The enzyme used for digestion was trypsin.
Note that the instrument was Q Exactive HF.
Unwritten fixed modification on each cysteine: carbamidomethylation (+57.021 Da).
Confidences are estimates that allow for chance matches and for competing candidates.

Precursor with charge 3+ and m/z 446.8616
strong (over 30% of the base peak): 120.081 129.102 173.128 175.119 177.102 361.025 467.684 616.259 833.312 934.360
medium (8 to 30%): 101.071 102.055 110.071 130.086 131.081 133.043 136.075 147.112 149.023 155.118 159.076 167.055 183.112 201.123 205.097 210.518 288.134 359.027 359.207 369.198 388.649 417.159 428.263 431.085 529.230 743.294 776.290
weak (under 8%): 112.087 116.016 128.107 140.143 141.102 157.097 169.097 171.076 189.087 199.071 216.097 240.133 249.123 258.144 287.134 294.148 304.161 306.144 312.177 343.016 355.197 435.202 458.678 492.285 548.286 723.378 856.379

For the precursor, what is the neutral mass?
1337.563 Da, obtained as 3 × (m/z − 1.00728).

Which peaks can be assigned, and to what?
imm. H	110.071
imm. R-NH3	112.087
imm. F	120.081
TG-CO internal	131.081
imm. C(cam)	133.043
TG internal	159.076
TV-CO internal	173.128
y1	175.119
a2	177.102
TV-H2O internal	183.112
TV internal	201.123
b2	205.097
VTG-H2O internal	240.133
FT internal	249.123
VTG internal	258.144
b3-H2O	288.134
b3	306.144
y2	312.177
y3	369.198
y6^2+	388.649
y7^2+	417.159
y8-H2O^2+	458.678
y8^2+	467.684
y4	529.230
y5	616.259
y6	776.290
y7	833.312
y8	934.360

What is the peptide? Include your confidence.
GFTVTGCSCGHR (near certain, 99%)

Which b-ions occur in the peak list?
b2 and b3.

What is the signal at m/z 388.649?
The ion y6^2+ gives the peak at m/z 388.649; it corresponds to the last 6 residues (CSCGHR), charge 2+.

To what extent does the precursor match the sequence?
Error +1.9 ppm vs. calculated m/z 446.8608.

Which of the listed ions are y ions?
y1, y2, y3, y4, y5, y6, y7 and y8.